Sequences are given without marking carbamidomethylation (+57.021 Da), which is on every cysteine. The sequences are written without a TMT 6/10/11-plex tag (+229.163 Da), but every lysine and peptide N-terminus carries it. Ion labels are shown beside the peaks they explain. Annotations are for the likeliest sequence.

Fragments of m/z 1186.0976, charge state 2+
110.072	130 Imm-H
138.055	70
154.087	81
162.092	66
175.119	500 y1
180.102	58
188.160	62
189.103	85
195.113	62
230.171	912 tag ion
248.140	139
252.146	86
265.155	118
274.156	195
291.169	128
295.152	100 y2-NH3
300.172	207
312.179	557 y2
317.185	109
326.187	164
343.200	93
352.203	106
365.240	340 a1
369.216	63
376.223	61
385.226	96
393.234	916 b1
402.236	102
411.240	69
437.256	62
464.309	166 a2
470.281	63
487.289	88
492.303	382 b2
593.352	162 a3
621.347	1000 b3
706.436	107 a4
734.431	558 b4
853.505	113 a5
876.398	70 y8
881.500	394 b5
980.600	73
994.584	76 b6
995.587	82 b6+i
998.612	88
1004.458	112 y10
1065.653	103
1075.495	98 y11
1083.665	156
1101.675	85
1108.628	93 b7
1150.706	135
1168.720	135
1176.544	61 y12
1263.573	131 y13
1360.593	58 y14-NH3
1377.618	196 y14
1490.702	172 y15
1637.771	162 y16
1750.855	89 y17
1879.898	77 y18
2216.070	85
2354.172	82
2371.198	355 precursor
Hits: {"YVELFLNSTAGASGGAYEHR": "99%"}
Elemental formula: C103[13C]4H160N27[15N]O33; Monoisotopic mass: 2370.1807 Da; Matched intensity: 71%; Source protein: Heterogeneous nuclear ribonucleoprotein H (HNRNPH1, P31943); Taxon: Homo sapiens; Order not shown by the fragments: G11-A12, S13-E18

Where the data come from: Sample origin: Homo sapiens. Recorded for this sample: strain: iPSC line with NKX2-1 GFP and SFTPC tdTomato reporters; material: iPSC-derived alveolar epithelial type 2 cells; genotype: doxycycline-inducible KRAS G12D in AAVS1; extract: whole proteome; tmt mix: doxycycline vs vehicle. Enzyme: trypsin. The instrument was Q Exactive HF-X. Peaks come from MaxQuant's processed lists, in which most multiply charged fragments are given as 1+.